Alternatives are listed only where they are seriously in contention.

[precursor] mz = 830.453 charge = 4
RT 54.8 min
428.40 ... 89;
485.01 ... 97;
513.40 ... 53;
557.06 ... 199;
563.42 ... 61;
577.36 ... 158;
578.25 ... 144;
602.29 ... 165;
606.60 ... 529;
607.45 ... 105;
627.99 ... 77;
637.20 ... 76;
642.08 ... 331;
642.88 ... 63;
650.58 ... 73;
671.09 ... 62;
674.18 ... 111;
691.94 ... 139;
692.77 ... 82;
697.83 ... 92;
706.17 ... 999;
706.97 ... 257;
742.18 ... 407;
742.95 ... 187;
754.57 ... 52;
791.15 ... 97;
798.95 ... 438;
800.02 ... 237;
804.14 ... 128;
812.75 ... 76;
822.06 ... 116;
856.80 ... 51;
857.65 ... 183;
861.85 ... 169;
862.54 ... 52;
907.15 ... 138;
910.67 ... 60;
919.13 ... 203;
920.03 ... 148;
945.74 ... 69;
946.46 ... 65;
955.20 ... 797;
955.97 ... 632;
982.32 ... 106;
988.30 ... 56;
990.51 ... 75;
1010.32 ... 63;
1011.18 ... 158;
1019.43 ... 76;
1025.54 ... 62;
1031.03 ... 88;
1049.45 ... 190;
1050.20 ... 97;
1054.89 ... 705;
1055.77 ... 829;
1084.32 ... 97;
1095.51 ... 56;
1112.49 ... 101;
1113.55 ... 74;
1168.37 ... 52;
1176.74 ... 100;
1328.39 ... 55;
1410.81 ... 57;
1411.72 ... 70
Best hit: (+229.16)-GK(+229.16)PNIGQEQPVDDAAEVPQREPEK(+229.16) [99%]
Modifications: a TMT 6/10/11-plex tag on the N-terminus, a TMT 6/10/11-plex tag on K2 and a TMT 6/10/11-plex tag on K24 | Chemical formula: C135[13C]12H239N36[15N]3O47 | Calculated mass: 3317.7824 Da | Matched intensity: 49% | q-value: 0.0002 | Species: Homo sapiens | Neutral mass: 3317.783 Da | Order taken from the database: G1-N4, P18-E21, P22-K24
Fragment assignments: 706.17 is b(9)^2 | 955.20 is y(15)^2 | 1054.89 is b(16)^2 | 606.60 is y(8)^2 | 742.18 is y(11)^2 | 642.08 is b(8)^2 | 919.13 is b(13)^2 | 557.06 is y(7)^2 | 861.85 is b(12)^2 | 602.29 is y(3) | 577.36 is b(7)^2 | 804.14 is b(11)^2 | 1112.49 is y(7) | 485.01 is b(5)^2 | 428.40 is b(4)^2 | 637.20 is y(15)^3 | 1113.55 is y(7) isotope | 1411.72 is y(10) | 1025.54 is b(6) | 671.09 is y(9)^2 | 1410.81 is b(9) | 513.40 is b(6)^2 | 754.57 is b(10)^2 | 856.80 is y(13)^2

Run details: This sample is of Homo sapiens origin. The sample: run type: fraction series; strain: Jurkat; material: cells; health: T-cell acute lymphoblastic leukemia cell line; time: 4 hours; tmt channels: vehicle (DMSO) x3, ALV1 1 µM, ALV2 1 µM; fraction: 5. The digesting enzyme was trypsin. Instrument used: Orbitrap Fusion Lumos. Fragmentation used: CID. Expect fragment mass errors of up to 0.5 m/z.